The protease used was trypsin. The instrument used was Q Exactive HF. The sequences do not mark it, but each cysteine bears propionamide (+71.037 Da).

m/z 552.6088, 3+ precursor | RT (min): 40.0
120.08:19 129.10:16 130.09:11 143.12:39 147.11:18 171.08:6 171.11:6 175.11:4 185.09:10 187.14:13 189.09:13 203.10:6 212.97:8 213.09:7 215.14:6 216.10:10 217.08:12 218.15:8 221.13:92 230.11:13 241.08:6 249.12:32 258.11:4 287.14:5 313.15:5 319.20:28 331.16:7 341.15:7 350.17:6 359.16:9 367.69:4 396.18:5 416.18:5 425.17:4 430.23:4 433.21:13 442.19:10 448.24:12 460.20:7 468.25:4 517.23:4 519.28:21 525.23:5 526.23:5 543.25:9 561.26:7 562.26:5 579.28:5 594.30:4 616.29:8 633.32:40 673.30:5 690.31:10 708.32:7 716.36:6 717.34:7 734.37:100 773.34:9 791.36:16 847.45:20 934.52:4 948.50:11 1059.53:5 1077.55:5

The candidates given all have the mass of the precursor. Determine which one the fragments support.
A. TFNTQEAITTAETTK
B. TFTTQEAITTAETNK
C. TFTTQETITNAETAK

C

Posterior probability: 0.99
Matched peaks: immonium F (120.08), y1-H2O (129.10), y1-NH3 (130.09), y1 (147.11), internal TT-CO (175.11), internal TT-H2O (185.09), internal TI-CO (187.14), internal TT (203.10), internal TI (215.14), internal TN (216.10), y2 (218.15), a2 (221.13), internal TQ (230.11), b2 (249.12), internal QE (258.11), internal TNA (287.14), internal TTQ-H2O (313.15), y3 (319.20), internal TTQ (331.16), b3 (350.17), y7++ (367.69), internal TNAE (416.18), y4-H2O (430.23), b4-H2O (433.21), y4 (448.24), internal TTQE (460.20), y5 (519.28), b5-H2O (561.26), b5-NH3 (562.26), b5 (579.28), y11-H2O++ (594.30), y6-NH3 (616.29), y6 (633.32), b6-H2O (690.31), b6 (708.32), y7-H2O (716.36), y7-NH3 (717.34), y7 (734.37), b7-H2O (791.36), y8 (847.45), y9 (948.50), y10-H2O (1059.53), y10 (1077.55)